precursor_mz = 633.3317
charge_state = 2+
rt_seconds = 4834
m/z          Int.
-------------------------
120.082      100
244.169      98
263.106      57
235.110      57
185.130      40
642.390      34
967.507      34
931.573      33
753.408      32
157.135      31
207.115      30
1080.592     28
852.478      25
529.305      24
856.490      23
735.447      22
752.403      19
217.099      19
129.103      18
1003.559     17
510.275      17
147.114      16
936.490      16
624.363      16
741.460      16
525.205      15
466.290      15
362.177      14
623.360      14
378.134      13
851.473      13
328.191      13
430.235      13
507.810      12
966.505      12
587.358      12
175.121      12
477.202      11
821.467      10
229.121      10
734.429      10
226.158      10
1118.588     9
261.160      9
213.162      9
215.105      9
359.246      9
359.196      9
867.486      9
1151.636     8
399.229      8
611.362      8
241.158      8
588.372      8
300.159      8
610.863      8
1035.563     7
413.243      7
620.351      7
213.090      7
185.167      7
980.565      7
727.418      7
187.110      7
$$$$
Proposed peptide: FDFDVIVADPK (very strong)
Formula: C60H88N12O18
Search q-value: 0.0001
Observed mass: 1264.649 Da
Explained peaks:
Imm-F: 120.082
y1-H2O: 129.103
y1: 147.114
internal-VI-CO: 185.167
internal-DV-CO: 187.110
internal-DP: 213.090
internal-VI: 213.162
internal-DV: 215.105
y2-H2O: 226.158
a2: 235.110
y2: 244.169
b2: 263.106
internal-DVI: 328.191
y3: 359.196
internal-FDV: 362.177
internal-DFD: 378.134
internal-IVAD: 399.229
y4: 430.235
internal-DFDV: 477.202
b4: 525.205
y5: 529.305
y6: 642.390
y7: 741.460
y8: 856.490
y9: 1003.559
y10: 1118.588
Probably co-isolated: LALDVEIATYR, charge 2, m/z 632.36; its peaks: y1 175.121, b2 185.130, b4 413.243, y4 510.275, y5 623.360, y6 752.403, y7 851.473, y8 966.505

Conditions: The proteins underwent trypsin digestion. Instrument: Orbitrap Fusion, HCD.